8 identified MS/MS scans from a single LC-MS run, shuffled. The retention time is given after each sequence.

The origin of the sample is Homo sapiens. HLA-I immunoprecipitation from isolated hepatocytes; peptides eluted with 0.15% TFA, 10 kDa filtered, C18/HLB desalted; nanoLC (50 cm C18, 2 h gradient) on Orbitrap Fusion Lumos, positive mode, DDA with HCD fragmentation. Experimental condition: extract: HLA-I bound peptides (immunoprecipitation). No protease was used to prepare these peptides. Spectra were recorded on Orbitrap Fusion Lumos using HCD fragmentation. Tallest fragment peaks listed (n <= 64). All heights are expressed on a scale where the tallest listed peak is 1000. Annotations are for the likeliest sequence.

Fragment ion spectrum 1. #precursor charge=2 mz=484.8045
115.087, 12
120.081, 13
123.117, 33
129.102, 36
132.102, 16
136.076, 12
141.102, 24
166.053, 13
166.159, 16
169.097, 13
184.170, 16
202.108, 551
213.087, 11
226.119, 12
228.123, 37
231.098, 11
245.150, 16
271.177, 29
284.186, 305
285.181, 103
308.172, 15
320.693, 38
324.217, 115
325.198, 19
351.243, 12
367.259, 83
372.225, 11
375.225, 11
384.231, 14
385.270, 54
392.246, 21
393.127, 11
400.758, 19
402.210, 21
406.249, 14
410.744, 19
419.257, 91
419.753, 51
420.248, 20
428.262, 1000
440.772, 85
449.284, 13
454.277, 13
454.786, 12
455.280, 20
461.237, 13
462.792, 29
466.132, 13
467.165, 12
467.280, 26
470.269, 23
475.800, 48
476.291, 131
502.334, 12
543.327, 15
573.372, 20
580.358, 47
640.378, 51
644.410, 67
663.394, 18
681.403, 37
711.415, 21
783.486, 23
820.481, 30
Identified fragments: 132.102 y1 +L, 502.334 y4 +LTR, 573.372 y5 +A, 644.410 y6 +A, 400.758 y7++ +R, 449.284 y8++ +P, 169.097 b2 +AP, 325.198 b3 +R, 580.358 b6 +AAL, 681.403 b7 +T, 419.257 b8++ +R, 271.177 y2-NH3, 372.225 y3-NH3, 783.486 y7-NH3, 392.246 y7-NH3++, 440.772 y8-NH3++, 308.172 b3-NH3, 663.394 b7-H2O, 820.481 b8-NH3, 410.744 b8-NH3++, 141.102 a2, 475.800 precursor-H2O++, 476.291 precursor-NH3++
Proposed peptide: APRAALTRL
Confidence in the match: confident, 99%
Other contenders: nothing close
RT (min): 40.1

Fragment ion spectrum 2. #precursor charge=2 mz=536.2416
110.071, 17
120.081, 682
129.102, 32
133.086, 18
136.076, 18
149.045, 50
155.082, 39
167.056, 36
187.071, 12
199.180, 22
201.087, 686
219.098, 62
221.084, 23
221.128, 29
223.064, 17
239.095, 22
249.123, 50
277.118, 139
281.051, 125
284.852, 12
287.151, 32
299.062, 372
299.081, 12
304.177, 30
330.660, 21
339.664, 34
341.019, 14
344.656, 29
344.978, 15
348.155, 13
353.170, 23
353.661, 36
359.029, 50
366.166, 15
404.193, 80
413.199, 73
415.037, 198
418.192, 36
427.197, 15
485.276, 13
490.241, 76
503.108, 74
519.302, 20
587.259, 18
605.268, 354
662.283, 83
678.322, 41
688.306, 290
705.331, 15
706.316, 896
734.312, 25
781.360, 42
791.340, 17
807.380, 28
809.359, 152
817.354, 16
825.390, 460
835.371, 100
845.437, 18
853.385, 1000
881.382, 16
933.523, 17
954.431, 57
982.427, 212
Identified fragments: 219.098 y2 +EA, 366.166 y3 +F, 304.177 b2 +FR, 490.241 b4 +AD, 605.268 b5 +D, 706.316 b6 +T, 353.661 b6++, 853.385 b7 +F, 427.197 b7++, 982.427 b8 +E, 201.087 y2-H2O, 348.155 y3-H2O, 287.151 b2-NH3, 587.259 b5-H2O, 688.306 b6-H2O, 344.656 b6-H2O++, 835.371 b7-H2O, 418.192 b7-H2O++, 678.322 a6, 825.390 a7, 954.431 a8, 187.071 int(AD), 221.128 int(TF-CO), 249.123 int(TF), 277.118 int(FE), 120.081 imm(F)
Proposed peptide: FRADDTFEA
Confidence in the match: confident, 99%
Other contenders: nothing close
RT (min): 49.6

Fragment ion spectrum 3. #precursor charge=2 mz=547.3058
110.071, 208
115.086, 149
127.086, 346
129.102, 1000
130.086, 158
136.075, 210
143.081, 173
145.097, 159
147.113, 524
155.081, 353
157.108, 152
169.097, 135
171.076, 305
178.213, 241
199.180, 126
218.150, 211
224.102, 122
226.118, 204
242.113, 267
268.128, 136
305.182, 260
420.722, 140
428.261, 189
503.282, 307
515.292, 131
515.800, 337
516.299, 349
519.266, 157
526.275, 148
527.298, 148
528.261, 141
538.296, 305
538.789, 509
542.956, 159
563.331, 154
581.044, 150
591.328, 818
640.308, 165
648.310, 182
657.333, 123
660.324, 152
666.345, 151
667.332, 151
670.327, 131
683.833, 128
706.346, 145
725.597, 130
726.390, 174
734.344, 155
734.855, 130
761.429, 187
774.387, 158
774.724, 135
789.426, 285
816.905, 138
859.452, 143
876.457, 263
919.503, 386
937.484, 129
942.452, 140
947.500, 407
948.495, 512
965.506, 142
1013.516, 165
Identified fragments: 147.113 y1 +K, 218.150 y2 +A, 305.182 y3 +S, 503.282 y5 +PT, 666.345 y6 +Y, 428.261 b4, 591.328 b5 +Y, 789.426 b7 +PT, 876.457 b8 +S, 947.500 b9 +A, 129.102 y1-H2O, 130.086 y1-NH3, 563.331 a5, 761.429 a7, 919.503 a9, 538.296 precursor-H2O++, 538.789 precursor-NH3++, 136.075 imm(Y)
Proposed peptide: RSAIYPTSAK
Confidence in the match: confident, 99%
Other contenders: nothing close
RT (min): 29.2

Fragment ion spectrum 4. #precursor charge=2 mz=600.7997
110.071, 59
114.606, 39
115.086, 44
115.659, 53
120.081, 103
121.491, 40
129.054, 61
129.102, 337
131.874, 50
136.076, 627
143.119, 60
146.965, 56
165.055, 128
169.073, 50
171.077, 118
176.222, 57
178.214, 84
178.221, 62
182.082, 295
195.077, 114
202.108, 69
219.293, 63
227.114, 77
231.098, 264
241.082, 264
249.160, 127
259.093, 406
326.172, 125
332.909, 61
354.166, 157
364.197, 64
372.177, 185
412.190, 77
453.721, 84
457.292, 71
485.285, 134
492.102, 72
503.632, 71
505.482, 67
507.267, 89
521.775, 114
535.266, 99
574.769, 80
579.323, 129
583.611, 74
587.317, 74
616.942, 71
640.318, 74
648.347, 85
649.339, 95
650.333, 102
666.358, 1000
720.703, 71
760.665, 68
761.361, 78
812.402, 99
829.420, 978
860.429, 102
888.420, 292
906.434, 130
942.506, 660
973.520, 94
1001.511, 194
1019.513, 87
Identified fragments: 182.082 y1 +Y, 579.323 y4 +RQL, 666.358 y5 +S, 829.420 y6 +Y, 942.506 y7 +L, 259.093 b2 +EE, 372.177 b3 +L, 906.434 b7, 453.721 b7++, 1019.513 b8 +L, 648.347 y5-H2O, 812.402 y6-NH3, 241.082 b2-H2O, 354.166 b3-H2O, 888.420 b7-H2O, 1001.511 b8-H2O, 231.098 a2, 485.285 int(SRQL), 535.266 int(YSRQ), 136.076 imm(Y)
Proposed peptide: EELYSRQLY
Confidence in the match: confident, 99%
Other contenders: nothing close
RT (min): 54.4

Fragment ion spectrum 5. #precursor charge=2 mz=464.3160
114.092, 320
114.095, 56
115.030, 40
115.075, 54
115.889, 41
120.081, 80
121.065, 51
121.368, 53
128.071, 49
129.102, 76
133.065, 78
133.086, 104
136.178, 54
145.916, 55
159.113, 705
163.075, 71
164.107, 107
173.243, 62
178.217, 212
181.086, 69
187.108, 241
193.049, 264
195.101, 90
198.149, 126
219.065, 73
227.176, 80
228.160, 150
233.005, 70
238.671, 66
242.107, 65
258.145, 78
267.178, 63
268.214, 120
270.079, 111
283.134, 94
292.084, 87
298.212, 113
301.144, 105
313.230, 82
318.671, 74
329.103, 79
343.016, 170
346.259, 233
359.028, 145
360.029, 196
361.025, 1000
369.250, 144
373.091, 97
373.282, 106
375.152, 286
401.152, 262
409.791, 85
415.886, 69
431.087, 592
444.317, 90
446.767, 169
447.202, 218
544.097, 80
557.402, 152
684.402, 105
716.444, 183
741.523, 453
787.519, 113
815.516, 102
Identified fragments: 373.282 y3 +LLK, 444.317 y4 +A, 557.402 y5 +L, 741.523 y7 +AL, 187.108 b2 +SV, 258.145 b3 +A, 129.102 y1-H2O, 159.113 a2
Proposed peptide: SVALLALLK
Confidence in the match: confident, 98%
Other contenders: nothing close
RT (min): 86.0

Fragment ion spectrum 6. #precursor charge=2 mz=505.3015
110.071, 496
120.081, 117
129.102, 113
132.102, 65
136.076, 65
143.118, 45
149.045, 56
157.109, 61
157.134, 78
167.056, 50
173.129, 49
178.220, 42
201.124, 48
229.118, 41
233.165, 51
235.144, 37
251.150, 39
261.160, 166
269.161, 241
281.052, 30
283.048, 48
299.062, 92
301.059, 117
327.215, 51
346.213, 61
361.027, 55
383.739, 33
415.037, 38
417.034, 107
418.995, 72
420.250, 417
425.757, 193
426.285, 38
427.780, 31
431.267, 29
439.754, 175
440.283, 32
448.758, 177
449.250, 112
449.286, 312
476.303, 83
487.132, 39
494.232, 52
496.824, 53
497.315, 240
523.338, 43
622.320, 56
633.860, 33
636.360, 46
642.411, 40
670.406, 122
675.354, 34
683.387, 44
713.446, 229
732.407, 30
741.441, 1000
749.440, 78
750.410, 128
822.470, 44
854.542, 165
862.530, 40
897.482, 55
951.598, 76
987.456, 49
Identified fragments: 132.102 y1 +L, 269.161 y2 +H, 683.387 y6, 420.250 y7++ +R, 327.215 b3 +AVR, 523.338 b5 +PV, 670.406 b6 +F, 741.441 b7 +A, 439.754 b8++ +H, 251.150 y2-H2O, 822.470 y7-NH3, 143.118 a2, 642.411 a6, 713.446 a7, 110.071 imm(H), 120.081 imm(F)
Proposed peptide: AVRPVFAHL
Confidence in the match: confident, 99%
Other contenders: nothing close
RT (min): 54.6

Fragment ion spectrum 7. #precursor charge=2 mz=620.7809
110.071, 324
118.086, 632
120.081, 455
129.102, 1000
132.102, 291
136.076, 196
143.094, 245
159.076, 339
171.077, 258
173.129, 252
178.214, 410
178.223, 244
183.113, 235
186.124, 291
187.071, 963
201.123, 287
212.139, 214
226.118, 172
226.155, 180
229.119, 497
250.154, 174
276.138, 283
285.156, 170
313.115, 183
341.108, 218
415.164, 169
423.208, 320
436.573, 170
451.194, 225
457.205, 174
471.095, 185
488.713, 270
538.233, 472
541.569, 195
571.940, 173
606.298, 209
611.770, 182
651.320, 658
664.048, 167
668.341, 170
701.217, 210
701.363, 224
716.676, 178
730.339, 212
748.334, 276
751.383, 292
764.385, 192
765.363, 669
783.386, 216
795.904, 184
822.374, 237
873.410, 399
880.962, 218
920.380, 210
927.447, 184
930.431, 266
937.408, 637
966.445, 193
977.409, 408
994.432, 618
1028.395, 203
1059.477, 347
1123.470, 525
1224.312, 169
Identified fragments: 118.086 y1 +V, 276.138 b2 +KM[Oxidation], 423.208 b3 +F, 538.233 b4 +D, 651.320 b5 +L, 765.363 b6 +N, 822.374 b7 +G, 937.408 b8 +D, 994.432 b9 +G, 1123.470 b10 +E, 229.119 y2-H2O, 212.139 b2-CH4SO, 701.363 b6-CH4SO, 748.334 b6-NH3, 873.410 b8-CH4SO, 920.380 b8-NH3, 930.431 b9-CH4SO, 977.409 b9-NH3, 488.713 b9-H2O++, 1059.477 b10-CH4SO, 611.770 precursor-H2O++, 285.156 int(LNG), 120.081 imm(F)
Proposed peptide: KM[Oxidation]FDLNGDGEV
Confidence in the match: confident, 99%
Other contenders: nothing close
RT (min): 52.0

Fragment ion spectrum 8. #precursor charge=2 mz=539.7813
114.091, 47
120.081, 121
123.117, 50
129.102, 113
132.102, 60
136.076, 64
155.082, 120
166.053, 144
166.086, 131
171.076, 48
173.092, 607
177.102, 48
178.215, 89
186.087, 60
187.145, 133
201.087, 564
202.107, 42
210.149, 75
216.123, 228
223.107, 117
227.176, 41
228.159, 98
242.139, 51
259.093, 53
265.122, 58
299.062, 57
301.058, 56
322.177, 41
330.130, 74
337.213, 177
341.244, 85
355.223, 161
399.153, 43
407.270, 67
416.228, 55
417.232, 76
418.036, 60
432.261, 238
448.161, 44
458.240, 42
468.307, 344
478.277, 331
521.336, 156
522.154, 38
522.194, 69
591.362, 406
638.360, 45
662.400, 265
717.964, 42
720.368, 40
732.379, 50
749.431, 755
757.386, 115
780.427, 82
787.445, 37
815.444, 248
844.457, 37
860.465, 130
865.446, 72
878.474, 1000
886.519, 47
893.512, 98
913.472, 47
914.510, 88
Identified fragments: 166.086 y1 +F, 223.107 y2 +G, 322.177 y3 +V, 478.277 y4 +R, 591.362 y5 +I, 662.400 y6 +A, 749.431 y7 +S, 878.474 y8 +E, 201.087 b2 +AE, 330.130 b3 +E, 757.386 b7, 913.472 b9 +VG, 860.465 y8-H2O, 399.153 b4-H2O, 173.092 a2, 259.093 int(EE), 120.081 imm(F)
Proposed peptide: AEESAIRVGF
Confidence in the match: confident, 99%
Other contenders: nothing close
RT (min): 60.2